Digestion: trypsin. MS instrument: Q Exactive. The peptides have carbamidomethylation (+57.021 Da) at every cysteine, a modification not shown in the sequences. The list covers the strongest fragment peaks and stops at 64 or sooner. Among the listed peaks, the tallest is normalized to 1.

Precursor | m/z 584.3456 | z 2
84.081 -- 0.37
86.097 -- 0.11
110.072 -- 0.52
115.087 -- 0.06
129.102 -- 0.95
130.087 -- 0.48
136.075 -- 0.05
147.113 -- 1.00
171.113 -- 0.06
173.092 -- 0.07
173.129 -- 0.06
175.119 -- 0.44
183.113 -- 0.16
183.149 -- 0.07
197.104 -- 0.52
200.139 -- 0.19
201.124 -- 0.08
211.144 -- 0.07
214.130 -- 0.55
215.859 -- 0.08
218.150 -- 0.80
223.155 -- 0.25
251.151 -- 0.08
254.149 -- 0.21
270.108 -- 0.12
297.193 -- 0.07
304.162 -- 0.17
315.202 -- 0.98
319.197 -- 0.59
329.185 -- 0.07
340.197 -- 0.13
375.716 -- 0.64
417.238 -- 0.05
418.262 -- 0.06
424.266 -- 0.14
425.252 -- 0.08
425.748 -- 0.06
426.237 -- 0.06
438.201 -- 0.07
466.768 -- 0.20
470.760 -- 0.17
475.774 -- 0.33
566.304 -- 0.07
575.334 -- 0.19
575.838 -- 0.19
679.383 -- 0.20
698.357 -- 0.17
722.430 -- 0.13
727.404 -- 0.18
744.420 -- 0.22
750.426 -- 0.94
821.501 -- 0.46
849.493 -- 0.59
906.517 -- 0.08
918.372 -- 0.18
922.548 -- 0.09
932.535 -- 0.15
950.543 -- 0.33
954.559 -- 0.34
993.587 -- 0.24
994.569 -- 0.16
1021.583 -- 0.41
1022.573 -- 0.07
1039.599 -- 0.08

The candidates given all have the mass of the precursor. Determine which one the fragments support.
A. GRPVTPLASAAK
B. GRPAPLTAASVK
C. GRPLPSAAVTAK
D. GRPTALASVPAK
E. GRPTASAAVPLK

Option C: GRPLPSAAVTAK.

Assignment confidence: 99%
Peak annotations: immonium K-17 at 84.08, immonium L/I at 86.10, y1-18 at 129.10, y1-17 at 130.09, y1 at 147.11, int(AV) at 171.11, int(TA) at 173.09, int(PL-28) at 183.15, b2-17 at 197.10, y2-18 at 200.14, y2-17 at 201.12, int(PL) at 211.14, b2 at 214.13, y2 at 218.15, y3 at 319.20, b7^2+ at 340.20, b8^2+ at 375.72, y4 at 418.26, b4 at 424.27, b9^2+ at 425.25, int(PSAAV) at 426.24, b10-18^2+ at 466.77, b10^2+ at 475.77, prec-18^2+ at 575.33, prec-17^2+ at 575.84, b7 at 679.38, a8 at 722.43, y8-17 at 727.40, y8 at 744.42, b8 at 750.43, a9 at 821.50, b9 at 849.49, a10 at 922.55, b10-18 at 932.54, b10 at 950.54, y10 at 954.56, a11 at 993.59, b11 at 1021.58